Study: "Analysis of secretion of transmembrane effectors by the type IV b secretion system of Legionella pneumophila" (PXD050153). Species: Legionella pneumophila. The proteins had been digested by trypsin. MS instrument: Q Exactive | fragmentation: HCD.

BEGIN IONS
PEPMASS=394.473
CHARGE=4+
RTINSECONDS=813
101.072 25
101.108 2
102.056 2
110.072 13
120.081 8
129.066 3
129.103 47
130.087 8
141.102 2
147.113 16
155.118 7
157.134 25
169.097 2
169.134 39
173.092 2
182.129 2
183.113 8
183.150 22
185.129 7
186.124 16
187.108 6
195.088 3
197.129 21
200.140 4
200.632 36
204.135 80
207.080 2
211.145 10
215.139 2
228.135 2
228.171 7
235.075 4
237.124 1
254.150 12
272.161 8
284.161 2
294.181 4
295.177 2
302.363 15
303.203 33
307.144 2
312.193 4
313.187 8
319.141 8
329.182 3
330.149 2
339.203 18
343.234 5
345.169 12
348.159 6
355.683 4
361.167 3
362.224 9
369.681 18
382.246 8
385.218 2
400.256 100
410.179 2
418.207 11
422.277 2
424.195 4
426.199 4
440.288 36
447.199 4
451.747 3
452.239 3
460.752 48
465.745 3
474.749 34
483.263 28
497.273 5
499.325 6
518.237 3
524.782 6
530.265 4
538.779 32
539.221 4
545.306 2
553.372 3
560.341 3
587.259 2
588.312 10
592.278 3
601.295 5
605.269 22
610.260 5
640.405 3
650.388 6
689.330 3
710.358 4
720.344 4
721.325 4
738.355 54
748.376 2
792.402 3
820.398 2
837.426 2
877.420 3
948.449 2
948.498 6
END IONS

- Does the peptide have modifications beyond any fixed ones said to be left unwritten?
  No modifications to list.

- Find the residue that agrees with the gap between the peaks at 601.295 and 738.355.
  The observed gap, 137.060, agrees with the residue mass of histidine (H), 137.059.

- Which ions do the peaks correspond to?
  m/z 147.113: y1
m/z 204.135: y2
m/z 303.203: y3
m/z 400.256: y4
m/z 200.632: y4(2+)
m/z 499.325: y5
m/z 200.140: b2
m/z 329.182: b3
m/z 601.295: b6
m/z 738.355: b7
m/z 369.681: b7(2+)
m/z 418.207: b8(2+)
m/z 948.498: b9
m/z 474.749: b9(2+)
m/z 538.779: b10(2+)
m/z 588.312: b11(2+)
m/z 129.103: y1-18
m/z 130.087: y1-17
m/z 186.124: y2-18
m/z 187.108: y2-17
m/z 382.246: y4-18
m/z 362.224: y7-17(2+)
m/z 182.129: b2-18
m/z 183.113: b2-17
m/z 426.199: b4-17
m/z 720.344: b7-18
m/z 721.325: b7-17
m/z 361.167: b7-17(2+)
m/z 465.745: b9-18(2+)
m/z 530.265: b10-17(2+)
m/z 101.108: a1
m/z 710.358: a7
m/z 169.134: internal-VP-28
m/z 183.150: internal-PI-28
m/z 195.088: internal-GH
m/z 197.129: internal-VP
m/z 211.145: internal-PI
m/z 228.135: internal-QV
m/z 254.150: internal-PVG
m/z 339.203: internal-PIQ
m/z 410.179: internal-NTGH
m/z 101.072: immonium Q
m/z 102.056: immonium E
m/z 110.072: immonium H

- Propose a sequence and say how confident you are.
  KAENTGHPIQVPVGK
Probability: 99%

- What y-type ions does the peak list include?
  y1, y2, y3, y4 and y5.